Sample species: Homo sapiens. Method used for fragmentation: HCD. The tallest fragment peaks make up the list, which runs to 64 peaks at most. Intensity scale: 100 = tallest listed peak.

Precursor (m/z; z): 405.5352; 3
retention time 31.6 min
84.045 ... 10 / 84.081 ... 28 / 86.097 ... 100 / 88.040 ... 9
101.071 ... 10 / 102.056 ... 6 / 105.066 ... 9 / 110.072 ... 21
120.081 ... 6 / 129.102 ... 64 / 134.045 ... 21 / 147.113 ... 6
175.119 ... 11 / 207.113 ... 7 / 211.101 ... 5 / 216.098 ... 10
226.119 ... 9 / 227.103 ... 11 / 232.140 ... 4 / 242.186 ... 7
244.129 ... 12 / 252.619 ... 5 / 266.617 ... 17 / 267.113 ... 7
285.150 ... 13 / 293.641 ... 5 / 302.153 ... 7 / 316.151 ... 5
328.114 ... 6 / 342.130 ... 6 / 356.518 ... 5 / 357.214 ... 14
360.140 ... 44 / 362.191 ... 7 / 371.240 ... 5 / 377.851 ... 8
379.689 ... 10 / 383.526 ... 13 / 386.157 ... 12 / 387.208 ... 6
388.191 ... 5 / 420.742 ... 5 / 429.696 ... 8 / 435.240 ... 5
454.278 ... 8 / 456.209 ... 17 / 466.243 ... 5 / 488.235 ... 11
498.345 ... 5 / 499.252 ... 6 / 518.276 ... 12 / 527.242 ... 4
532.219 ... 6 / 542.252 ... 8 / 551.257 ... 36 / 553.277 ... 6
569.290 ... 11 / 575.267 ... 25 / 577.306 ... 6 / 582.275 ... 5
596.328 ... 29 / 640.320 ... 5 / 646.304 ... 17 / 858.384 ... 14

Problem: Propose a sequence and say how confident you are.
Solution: IKDPDASKPED [0.99]

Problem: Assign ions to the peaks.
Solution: imm(E-H2O) (84.045), imm(K-NH3) (84.081), imm(L/I) (86.097), imm(D) (88.040), imm(E) (102.056), y(1) (134.045), internal PE (227.103), b(2) (242.186), internal KD (244.129), b(5)^2 (285.150), internal DPD (328.114), y(3)-H2O (342.130), b(3) (357.214), y(3) (360.140), y(8)^2 (429.696), internal KDPD (456.209), y(4) (488.235), internal PDASK (499.252), y(10)-H2O^2 (542.252), y(10)^2 (551.257), b(5) (569.290), y(5) (575.267), y(6) (646.304), y(8) (858.384)